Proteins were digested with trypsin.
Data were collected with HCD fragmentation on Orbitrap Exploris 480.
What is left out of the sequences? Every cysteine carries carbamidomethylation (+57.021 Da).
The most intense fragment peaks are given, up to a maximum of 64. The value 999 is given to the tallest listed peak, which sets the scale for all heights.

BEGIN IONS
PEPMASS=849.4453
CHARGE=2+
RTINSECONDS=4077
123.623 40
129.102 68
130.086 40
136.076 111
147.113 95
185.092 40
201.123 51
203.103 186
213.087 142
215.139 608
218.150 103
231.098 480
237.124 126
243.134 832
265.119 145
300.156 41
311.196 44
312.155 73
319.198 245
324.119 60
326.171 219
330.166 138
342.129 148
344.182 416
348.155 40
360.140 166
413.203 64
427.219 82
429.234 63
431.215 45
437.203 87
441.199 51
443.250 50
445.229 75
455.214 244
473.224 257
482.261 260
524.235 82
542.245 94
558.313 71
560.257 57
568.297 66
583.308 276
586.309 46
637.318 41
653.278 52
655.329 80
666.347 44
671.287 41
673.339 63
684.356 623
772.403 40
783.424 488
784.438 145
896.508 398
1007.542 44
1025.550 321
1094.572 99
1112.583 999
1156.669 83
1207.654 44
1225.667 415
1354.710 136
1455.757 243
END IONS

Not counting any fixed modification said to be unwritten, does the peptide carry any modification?
None to report.

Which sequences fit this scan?
IETELSELVTTYTAK
ID confidence: 0.99
Could also be: n/a

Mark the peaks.
129.10 y1-H2O | 130.09 y1-NH3 | 136.08 imm(Y) | 147.11 y1 | 185.09 int(TT-H2O) | 201.12 y2-NH3 | 203.10 int(TT) | 213.09 int(ET-H2O) | 215.14 a2 | 218.15 y2 | 231.10 int(ET) | 237.12 int(TY-CO) | 243.13 b2 | 265.12 int(TY) | 312.16 int(ELS-H2O) | 319.20 y3 | 326.17 b3-H2O | 330.17 int(ELS) | 342.13 int(ETE-H2O) | 344.18 b3 | 360.14 int(ETE) | 429.23 int(SELV) | 431.22 int(TELS) | 437.20 int(TYTA) | 443.25 int(LSEL) | 445.23 a4 | 455.21 b4-H2O | 473.22 b4 | 482.26 y4 | 558.31 a5 | 568.30 b5-H2O | 583.31 y5 | 586.31 b5 | 655.33 b6-H2O | 666.35 y6-H2O | 673.34 b6 | 684.36 y6 | 783.42 y7 | 896.51 y8 | 1007.54 y9-H2O | 1025.55 y9 | 1094.57 y10-H2O | 1112.58 y10 | 1207.65 y11-H2O | 1225.67 y11 | 1354.71 y12 | 1455.76 y13

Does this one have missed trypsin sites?
None present.

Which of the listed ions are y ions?
y1, y2, y3, y4, y5, y6, y7, y8, y9, y10, y11, y12 and y13.

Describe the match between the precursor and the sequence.
Calculated m/z 849.4458 implies an error of -0.6 ppm.